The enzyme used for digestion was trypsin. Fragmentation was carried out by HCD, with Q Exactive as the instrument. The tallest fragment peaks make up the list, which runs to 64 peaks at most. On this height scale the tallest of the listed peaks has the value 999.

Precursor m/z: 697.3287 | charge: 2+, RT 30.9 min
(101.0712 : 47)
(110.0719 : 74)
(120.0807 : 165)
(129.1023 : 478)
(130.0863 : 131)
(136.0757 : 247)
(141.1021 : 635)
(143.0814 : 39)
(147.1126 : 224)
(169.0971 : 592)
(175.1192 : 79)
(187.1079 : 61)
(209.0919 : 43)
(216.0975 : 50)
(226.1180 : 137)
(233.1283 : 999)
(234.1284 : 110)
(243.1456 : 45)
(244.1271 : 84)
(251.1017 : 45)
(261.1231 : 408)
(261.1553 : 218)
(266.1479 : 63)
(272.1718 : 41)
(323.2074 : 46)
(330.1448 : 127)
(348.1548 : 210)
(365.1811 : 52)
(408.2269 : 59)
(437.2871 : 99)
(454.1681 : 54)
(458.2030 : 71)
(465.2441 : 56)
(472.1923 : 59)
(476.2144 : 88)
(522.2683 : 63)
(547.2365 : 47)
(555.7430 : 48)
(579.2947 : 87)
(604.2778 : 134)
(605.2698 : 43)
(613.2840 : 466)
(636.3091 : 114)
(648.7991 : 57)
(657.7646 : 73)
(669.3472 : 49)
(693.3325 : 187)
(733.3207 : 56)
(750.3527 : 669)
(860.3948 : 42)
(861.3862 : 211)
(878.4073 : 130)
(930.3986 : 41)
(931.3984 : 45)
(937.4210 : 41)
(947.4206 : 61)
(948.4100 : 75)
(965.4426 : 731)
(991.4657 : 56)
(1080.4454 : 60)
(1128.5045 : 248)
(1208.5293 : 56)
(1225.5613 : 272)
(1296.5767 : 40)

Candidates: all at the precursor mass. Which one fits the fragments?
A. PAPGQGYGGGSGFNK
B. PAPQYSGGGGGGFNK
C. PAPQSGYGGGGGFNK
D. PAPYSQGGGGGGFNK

Choice D (PAPYSQGGGGGGFNK).

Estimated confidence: 99%
Peaks accounted for:
| m/z | ion |
|---|---|
| 233.1283 | int(PY-CO) |
| 965.4426 | y11+ |
| 750.3527 | y9+ |
| 141.1021 | a2+ |
| 169.0971 | b2+ |
| 129.1023 | y1-H2O+ |
| 613.2840 | y13++ |
| 261.1231 | int(PY) |
| 1225.5613 | y13+ |
| 1128.5045 | y12+ |
| 136.0757 | imm(Y) |
| 147.1126 | y1+ |
| 261.1553 | y2+ |
| 861.3862 | y10-NH3+ |
| 348.1548 | int(PYS) |
| 693.3325 | y8+ |
| 120.0807 | imm(F) |
| 604.2778 | y13-H2O++ |
| 130.0863 | y1-NH3+ |
| 878.4073 | y10+ |
| 330.1448 | int(PYS-H2O) |
| 636.3091 | y7+ |
| 476.2144 | int(PYSQ) |
| 579.2947 | y6+ |
| 244.1271 | y2-NH3+ |
| 948.4100 | y11-NH3+ |
| 522.2683 | y5+ |
| 266.1479 | b3+ |
| 947.4206 | y11-H2O+ |
| 408.2269 | y3+ |
| 648.7991 | y14++ |
| 733.3207 | y9-NH3+ |
| 465.2441 | y4+ |
| 1208.5293 | y13-NH3+ |
| 216.0975 | int(SQ) |
| 555.7430 | y12-H2O++ |
| 101.0712 | imm(Q) |
| 243.1456 | y2-H2O+ |
| 251.1017 | int(YS) |
| 1296.5767 | y14+ |